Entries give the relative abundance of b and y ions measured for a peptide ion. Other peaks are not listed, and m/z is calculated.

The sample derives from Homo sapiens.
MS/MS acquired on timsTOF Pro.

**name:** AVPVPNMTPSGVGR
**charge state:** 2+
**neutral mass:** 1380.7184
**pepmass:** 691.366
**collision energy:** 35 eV
268.166 100 (b(3))
464.287 72 (b(5))
572.315 46 (y(6))
673.363 98 (y(7))
709.370 50 (b(7))
804.403 19 (y(8))
918.446 76 (y(9))
994.503 8 (b(10))
1015.499 50 (y(10))
1114.567 86 (y(11))
1211.620 47 (y(12))

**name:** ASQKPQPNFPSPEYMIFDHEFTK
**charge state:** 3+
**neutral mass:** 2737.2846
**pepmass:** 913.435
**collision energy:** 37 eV
248.160 98 (y(2))
388.682 6 (y(6)(2+))
415.230 64 (b(4))
426.222 71 (b(8)(2+))
499.756 100 (b(9)(2+))
518.759 6 (y(8)(2+))
548.283 98 (b(10)(2+))
584.279 75 (y(9)(2+))
640.325 69 (b(12)(2+))
640.341 43 (b(6))
776.357 21 (y(6))
778.858 52 (y(12)(2+))
786.378 52 (b(14)(2+))
822.374 71 (y(13)(2+))
851.437 40 (b(8))
870.901 52 (y(14)(2+))
908.440 14 (b(16)(2+))
923.426 37 (y(7))
998.505 77 (b(9))
1036.510 25 (y(8))
1049.983 36 (y(17)(2+))
1162.538 56 (y(19)(2+))
1167.550 29 (y(9))
1182.590 36 (b(11))
1246.073 23 (b(21)(2+))
1408.686 55 (b(13))
1459.656 15 (y(11))

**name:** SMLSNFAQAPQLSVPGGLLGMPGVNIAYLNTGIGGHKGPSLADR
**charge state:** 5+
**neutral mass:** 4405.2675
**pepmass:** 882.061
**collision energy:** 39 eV
332.164 87 (b(3))
533.239 7 (b(5))
604.331 55 (y(12)(2+))
632.841 37 (y(13)(2+))
658.352 61 (y(6))
680.307 66 (b(6))
683.365 41 (y(14)(2+))
715.373 100 (y(7))
740.387 37 (y(15)(2+))
751.344 52 (b(7))
796.929 91 (y(16)(2+))
878.460 63 (y(17)(2+))
879.403 16 (b(8))
913.979 52 (y(18)(2+))
950.440 7 (b(9))
970.521 43 (y(19)(2+))
980.527 42 (y(9))
1154.114 49 (y(23)(2+))
1175.551 26 (b(11))
1219.634 39 (y(24)(2+))
1466.777 44 (y(30)(2+))